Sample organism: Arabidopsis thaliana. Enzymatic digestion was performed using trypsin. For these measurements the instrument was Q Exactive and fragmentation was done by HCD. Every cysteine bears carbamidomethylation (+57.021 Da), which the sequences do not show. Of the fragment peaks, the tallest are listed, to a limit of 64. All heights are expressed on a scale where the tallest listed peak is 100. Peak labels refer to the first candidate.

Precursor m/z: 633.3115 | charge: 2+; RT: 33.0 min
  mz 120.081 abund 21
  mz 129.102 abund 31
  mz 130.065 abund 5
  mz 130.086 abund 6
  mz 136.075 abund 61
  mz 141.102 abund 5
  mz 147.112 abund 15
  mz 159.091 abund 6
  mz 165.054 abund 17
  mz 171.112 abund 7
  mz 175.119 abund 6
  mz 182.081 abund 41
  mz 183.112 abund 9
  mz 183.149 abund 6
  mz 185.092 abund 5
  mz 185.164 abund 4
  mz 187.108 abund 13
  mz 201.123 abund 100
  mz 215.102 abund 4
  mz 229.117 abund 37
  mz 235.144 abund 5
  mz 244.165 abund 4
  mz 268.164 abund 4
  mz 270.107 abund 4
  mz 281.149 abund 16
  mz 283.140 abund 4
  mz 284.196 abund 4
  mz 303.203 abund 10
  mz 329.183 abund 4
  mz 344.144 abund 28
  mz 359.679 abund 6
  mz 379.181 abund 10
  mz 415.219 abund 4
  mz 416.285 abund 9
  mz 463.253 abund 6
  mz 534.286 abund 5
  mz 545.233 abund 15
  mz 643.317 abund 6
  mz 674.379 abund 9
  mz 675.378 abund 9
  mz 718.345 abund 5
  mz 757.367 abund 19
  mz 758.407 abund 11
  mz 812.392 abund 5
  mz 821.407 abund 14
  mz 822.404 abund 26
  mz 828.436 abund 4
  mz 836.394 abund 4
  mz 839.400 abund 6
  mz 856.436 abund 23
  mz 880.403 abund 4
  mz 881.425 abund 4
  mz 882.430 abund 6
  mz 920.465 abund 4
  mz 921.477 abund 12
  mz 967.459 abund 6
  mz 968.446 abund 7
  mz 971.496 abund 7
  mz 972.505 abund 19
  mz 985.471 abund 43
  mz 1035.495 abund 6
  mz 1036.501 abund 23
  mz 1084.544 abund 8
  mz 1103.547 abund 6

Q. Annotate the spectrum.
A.
immonium Y	136.075
immonium W	159.091
y1	182.081
b2-NH3	183.112
y2	281.149
b3	329.183
b6^2+	379.181
b5	643.317
b6	757.367
a7	828.436
b7-NH3	839.400
b7	856.436
b8-H2O	967.459
b8-NH3	968.446
b8	985.471
b9	1084.544

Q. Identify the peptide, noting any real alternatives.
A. KAEQWNVEVY
ID confidence: 0.99
Close rivals: none close

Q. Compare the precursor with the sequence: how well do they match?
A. The mass error is -0.3 ppm, as the calculated m/z is 633.3117.